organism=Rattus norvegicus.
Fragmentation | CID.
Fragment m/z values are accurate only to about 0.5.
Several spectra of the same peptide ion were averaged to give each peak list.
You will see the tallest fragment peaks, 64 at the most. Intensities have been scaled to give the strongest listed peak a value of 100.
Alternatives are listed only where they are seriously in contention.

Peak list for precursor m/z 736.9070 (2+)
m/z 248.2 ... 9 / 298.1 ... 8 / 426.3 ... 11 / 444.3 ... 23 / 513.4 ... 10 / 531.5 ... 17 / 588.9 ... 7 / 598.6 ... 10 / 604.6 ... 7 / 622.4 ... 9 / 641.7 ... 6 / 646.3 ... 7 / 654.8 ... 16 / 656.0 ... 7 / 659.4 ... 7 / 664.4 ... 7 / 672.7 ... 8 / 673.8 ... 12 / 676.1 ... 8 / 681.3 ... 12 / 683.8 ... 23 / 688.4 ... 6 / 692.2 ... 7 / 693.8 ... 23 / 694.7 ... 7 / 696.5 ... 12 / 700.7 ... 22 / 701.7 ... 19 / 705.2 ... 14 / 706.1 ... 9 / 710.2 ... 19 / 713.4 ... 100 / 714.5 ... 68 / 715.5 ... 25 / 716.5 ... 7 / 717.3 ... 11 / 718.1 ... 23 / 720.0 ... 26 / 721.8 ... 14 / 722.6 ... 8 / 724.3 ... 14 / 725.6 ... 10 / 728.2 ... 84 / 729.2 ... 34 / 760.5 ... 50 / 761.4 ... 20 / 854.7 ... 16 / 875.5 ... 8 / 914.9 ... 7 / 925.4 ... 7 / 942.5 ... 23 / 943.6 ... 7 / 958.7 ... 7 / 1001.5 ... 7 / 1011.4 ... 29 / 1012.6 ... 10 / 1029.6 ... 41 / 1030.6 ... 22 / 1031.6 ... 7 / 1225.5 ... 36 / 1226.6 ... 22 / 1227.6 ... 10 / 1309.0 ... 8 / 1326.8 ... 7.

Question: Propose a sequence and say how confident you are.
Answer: RISQLDTQSPVTK (prob. 0.99)

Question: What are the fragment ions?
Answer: 248.2 = y2, 444.3 = y4, 531.5 = y5, 659.4 = y6, 760.5 = y7, 875.5 = y8, 598.6 = b5, 713.4 = b6, 942.5 = b8, 1029.6 = b9, 1225.5 = b11, 1326.8 = b12, 426.3 = y4-H2O, 513.4 = y5-H2O, 696.5 = b6-NH3, 925.4 = b8-NH3, 1011.4 = b9-H2O, 1001.5 = a9, 728.2 = precursor-H2O 2+, 761.4 = y7 13C, 943.6 = b8 13C, 1012.6 = b9-H2O 13C, 1030.6 = b9 13C, 1226.6 = b11 13C

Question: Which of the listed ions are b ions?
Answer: b5, b6, b8, b9, b11 and b12.

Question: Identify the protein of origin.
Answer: Pyridine nucleotide-disulfide oxidoreductase domain-containing protein 2 (Pyroxd2, Q68FT3), residues 364 to 376.

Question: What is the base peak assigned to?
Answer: Peak at m/z 713.4, assigned b6: the first 6 residues (RISQLD), charge 1+.